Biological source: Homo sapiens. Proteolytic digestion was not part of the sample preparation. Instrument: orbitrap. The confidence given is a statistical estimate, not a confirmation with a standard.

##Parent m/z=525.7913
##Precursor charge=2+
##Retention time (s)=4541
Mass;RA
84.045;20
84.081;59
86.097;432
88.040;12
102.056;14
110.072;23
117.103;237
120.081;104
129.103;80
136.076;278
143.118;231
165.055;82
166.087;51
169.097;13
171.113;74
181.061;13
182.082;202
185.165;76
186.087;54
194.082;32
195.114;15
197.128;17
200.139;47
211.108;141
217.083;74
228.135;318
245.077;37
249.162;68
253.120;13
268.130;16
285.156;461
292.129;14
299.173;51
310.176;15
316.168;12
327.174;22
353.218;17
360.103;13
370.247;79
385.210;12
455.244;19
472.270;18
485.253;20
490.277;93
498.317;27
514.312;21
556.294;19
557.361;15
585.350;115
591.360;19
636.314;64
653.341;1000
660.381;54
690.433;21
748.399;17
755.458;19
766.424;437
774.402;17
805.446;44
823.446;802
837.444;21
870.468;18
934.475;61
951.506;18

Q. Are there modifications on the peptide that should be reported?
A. No, none.

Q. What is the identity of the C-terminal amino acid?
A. Y (tyrosine).

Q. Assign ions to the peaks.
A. 84.045 [Q-NH3 immonium]; 86.097 [L/I immonium]; 120.081 [F immonium]; 136.076 [Y immonium]; 143.118 [internal GL-CO]; 169.097 [internal PA]; 171.113 [internal GL]; 182.082 [y1]; 186.087 [internal QG]; 200.139 [a2]; 211.108 [b2-NH3]; 228.135 [b2]; 268.130 [b3-NH3]; 285.156 [b3]; 299.173 [internal QGL]; 316.168 [internal PAF]; 327.174 [y5++]; 472.270 [internal PAFR]; 485.253 [y3]; 556.294 [y4]; 636.314 [y5-NH3]; 653.341 [y5]; 766.424 [y6]; 823.446 [y7]; 934.475 [y8-NH3]; 951.506 [y8]

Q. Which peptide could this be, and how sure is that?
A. VQGLPAFRY (99%)